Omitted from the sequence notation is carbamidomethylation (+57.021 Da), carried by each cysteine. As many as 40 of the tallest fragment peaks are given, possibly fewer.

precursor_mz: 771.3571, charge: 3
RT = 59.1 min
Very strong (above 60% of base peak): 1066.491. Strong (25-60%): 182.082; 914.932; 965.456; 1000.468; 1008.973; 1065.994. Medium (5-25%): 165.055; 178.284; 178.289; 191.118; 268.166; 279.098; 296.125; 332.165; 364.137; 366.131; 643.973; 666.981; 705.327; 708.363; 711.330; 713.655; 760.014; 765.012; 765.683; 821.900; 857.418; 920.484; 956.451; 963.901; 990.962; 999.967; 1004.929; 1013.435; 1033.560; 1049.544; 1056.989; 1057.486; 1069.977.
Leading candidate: FAGDLFHTRPLEEEADTSNY
Match probability: 0.90
Other contenders: n/a
Modifications: none
Calculated mass: 2311.0393 Da
Backbone bonds with an ion: 6 of 19
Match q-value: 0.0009
From protein: Serine--tRNA ligase (serS, P0A8L3)
Position in protein: 213-232
Taxon: Escherichia coli
Measured neutral mass: 2311.049 Da
Cleavage: one end was not made by the enzyme
Order not shown by the fragments: F1-E14
Explained peaks:
182.082,y1
191.118,a2
279.098,y2-NH3
296.125,y2
366.131,y3-NH3
765.683,p-NH3+++
821.900,b14++
857.418,b15++
914.932,b16++
956.451,b17-H2O++
965.456,b17++
999.967,b18-H2O++
1000.468,b18-NH3++
1008.973,b18++
1056.989,b19-H2O++
1057.486,b19-NH3++
1065.994,b19++
1066.491,b19++ 13C

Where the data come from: The sample comes from Escherichia coli. Experimental condition: fraction: peptide SEC fraction 8. The proteins underwent trypsin digestion. Tandem mass spectra were obtained on Orbitrap Fusion Lumos by means of HCD fragmentation.